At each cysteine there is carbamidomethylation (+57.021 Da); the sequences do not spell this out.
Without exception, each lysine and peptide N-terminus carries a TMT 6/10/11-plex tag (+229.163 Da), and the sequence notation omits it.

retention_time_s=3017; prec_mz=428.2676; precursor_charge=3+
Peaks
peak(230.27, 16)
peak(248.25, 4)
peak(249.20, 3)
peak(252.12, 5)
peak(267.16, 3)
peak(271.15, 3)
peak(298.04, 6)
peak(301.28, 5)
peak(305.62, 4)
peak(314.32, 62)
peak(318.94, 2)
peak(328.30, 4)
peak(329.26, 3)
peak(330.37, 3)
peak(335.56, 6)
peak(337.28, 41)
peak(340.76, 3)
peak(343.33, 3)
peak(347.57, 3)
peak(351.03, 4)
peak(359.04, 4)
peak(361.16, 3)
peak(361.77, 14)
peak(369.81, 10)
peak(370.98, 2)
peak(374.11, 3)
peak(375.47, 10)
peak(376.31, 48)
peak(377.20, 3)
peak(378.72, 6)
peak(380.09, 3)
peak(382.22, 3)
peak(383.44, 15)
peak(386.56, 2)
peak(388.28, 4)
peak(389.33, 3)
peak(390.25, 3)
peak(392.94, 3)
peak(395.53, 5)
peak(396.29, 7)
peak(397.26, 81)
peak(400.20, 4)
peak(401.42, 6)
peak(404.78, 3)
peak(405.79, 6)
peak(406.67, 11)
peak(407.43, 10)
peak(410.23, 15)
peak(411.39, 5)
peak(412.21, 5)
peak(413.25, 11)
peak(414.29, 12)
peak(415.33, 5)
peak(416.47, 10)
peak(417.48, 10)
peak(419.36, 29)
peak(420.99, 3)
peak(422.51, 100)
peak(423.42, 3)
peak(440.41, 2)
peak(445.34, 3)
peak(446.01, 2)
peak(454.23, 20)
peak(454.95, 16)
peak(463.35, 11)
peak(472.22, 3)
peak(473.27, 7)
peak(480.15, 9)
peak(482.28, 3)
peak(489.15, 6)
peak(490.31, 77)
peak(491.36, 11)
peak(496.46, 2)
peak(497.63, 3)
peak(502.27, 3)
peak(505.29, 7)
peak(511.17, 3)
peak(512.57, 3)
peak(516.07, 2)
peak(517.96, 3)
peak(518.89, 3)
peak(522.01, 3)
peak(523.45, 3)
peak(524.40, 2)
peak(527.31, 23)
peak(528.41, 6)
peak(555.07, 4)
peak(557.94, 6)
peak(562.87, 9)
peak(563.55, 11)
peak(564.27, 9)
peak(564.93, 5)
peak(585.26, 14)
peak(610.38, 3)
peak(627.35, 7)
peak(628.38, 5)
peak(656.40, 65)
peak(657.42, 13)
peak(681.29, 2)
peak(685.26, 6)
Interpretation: ALIEHNK
Estimated probability: 99%
Mods: only the fixed ones | Formula: C52[13C]8H101N13[15N]2O15 | Calculated mass: 1281.7811 Da | Cleavages seen: 6 of 6 | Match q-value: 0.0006 | Source protein: Intraflagellar transport protein 56 (PAPYR_3056, A0ABQ8URU3) | Position in protein: 266-272
Interpreted peaks: 301.28 [b1], 314.32 [y3++], 369.81 [y4-H2O++], 376.31 [y1], 377.20 [y1 iso1], 397.26 [b5++], 414.29 [b2], 422.51 [precursor-H2O+++], 454.23 [b6++], 490.31 [y2], 491.36 [y2 iso1], 527.31 [b3], 528.41 [b3 iso1], 627.35 [y3], 656.40 [b4], 657.42 [b4 iso1]

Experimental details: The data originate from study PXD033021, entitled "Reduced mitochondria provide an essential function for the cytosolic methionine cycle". Sample from Paratrimastix pyriformis. Enzymatic digestion was performed using trypsin. Fragmentation: CID; instrument: Orbitrap Fusion. Fragment masses are of low resolution, good to about 0.5 m/z.